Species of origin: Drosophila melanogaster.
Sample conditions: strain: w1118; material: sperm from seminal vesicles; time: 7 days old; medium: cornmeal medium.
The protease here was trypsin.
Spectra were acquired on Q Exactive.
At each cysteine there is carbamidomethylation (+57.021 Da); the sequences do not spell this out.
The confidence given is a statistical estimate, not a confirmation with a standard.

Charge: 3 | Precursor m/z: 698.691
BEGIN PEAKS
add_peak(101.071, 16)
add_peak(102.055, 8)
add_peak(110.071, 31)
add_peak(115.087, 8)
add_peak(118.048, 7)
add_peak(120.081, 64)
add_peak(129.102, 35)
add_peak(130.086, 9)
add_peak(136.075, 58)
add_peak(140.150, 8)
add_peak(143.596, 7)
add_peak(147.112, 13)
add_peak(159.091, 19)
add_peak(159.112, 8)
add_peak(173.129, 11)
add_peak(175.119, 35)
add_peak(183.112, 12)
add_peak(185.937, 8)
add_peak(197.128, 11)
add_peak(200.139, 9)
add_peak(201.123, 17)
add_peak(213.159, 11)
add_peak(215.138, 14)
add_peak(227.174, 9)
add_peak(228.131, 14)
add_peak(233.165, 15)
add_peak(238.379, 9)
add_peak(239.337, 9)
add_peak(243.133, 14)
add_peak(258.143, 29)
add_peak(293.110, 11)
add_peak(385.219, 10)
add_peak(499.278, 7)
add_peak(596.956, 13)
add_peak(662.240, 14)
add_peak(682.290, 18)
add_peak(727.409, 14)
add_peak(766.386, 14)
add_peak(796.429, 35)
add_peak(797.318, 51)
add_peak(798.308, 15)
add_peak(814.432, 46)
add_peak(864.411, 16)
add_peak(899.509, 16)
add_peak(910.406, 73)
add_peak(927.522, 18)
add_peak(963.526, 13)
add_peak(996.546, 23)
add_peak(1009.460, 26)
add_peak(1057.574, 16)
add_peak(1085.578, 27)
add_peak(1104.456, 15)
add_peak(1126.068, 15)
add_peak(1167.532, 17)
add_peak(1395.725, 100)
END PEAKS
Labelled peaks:
  120.081 F immonium
  129.102 y1-H2O
  130.086 y1-NH3
  147.112 y1
  183.112 SI-H2O internal
  197.128 IT-H2O internal
  201.123 SI internal
  213.159 VL internal
  215.138 IT internal
  258.143 SAV internal
  385.219 b3
  499.278 b10-NH3++
  682.290 y5
  727.409 b7
  796.429 b8-H2O
  797.318 y6
  814.432 b8
  910.406 y7
  927.522 b9
  996.546 b10-H2O
  1009.460 y8
  1085.578 b11
  1167.532 y10
  1395.725 b14-NH3
Proposed peptide: LRDGITASISAVLDCNNFK 99%
Formula: C89H148N26O30S
Taxon: Drosophila melanogaster
Residues the ladder does not order: L1-D3, G4-A7, S10-A11, C15-F18